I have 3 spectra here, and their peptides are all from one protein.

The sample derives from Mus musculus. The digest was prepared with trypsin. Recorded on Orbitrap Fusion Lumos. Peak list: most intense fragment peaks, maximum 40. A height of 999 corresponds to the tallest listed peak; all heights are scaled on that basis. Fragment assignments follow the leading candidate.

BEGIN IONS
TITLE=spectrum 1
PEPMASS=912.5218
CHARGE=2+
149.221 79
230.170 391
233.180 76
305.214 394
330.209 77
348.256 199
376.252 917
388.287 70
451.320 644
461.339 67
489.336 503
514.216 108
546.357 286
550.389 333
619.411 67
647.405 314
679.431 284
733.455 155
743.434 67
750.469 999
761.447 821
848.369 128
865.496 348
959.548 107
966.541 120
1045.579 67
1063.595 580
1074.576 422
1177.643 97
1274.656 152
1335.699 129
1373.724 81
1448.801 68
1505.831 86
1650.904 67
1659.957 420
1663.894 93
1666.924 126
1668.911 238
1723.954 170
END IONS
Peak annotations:
305.214	cleaved tag
348.256	a1
376.252	b1
451.320	y1
461.339	a2
489.336	b2
514.216	PTN[+0.9840]AE internal
546.357	b3
550.389	y2
619.411	a4
647.405	b4
679.431	y3
733.455	a5
743.434	b5-H2O
750.469	y4
761.447	b5
865.496	y5
959.548	b7
966.541	y6
1045.579	y7-H2O
1063.595	y7
1074.576	b8
1177.643	y8
1274.656	b10
1335.699	y10
1373.724	b11
1448.801	y11
Candidates, best first:
- [+304.2071]-ALGTNPTN[+0.9840]AEVK[+304.2071] (confidence 0.99)

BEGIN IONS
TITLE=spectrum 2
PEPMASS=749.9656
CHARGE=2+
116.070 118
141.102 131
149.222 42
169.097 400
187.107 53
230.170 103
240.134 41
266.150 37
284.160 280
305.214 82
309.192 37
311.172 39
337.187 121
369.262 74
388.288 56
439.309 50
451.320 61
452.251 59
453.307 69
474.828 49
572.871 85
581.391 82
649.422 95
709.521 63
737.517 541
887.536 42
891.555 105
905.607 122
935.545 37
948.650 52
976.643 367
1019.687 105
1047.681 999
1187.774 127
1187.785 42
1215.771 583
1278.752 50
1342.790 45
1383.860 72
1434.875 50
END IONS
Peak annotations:
116.070	y1
169.097	y2-H2O
187.107	y2
240.134	PAA internal
266.150	y3-H2O
284.160	y3
305.214	cleaved tag
311.172	PAAA internal
337.187	y4-H2O
452.251	y5
572.871	b6++
709.521	a1
737.517	b1
905.607	b3
948.650	a4
976.643	b4
1019.687	a5
1047.681	b5
1187.774	a7
1215.771	b7
1383.860	b9
Candidates, best first:
- [+304.2071]-K[+304.2071]PAAAPAPAP (confidence 0.99)

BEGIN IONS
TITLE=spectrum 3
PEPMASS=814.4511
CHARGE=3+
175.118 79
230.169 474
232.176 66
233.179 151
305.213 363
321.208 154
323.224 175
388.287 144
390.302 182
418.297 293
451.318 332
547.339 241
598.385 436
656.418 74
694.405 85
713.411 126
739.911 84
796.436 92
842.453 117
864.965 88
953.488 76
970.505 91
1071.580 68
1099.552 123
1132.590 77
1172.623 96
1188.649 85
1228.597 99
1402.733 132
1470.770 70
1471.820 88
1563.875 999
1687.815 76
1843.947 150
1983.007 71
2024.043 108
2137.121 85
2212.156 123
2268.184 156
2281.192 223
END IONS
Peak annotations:
305.213	cleaved tag
390.302	a1
418.297	b1
451.318	y1
547.339	b2
598.385	y2
694.405	b3
713.411	y3
842.453	y4
864.965	b9++
953.488	y5-NH3
970.505	y5
1099.552	y6
1228.597	y7
1471.820	b7
1843.947	b10
2024.043	y11
Candidates, best first:
- [+304.2071]-IEFSK[+304.2071]EQ[+0.9840]QEDFK[+304.2071] (confidence 0.99)

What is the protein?
Myosin light chain 1/3, skeletal muscle isoform (Myl1, P05977).

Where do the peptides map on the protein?
KPAAAPAPAP (9-18), IEFSKEQQEDFK (39-50), ALGTNPTNAEVK (75-86).

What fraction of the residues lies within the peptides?
18%, that is 34 of 188 residues.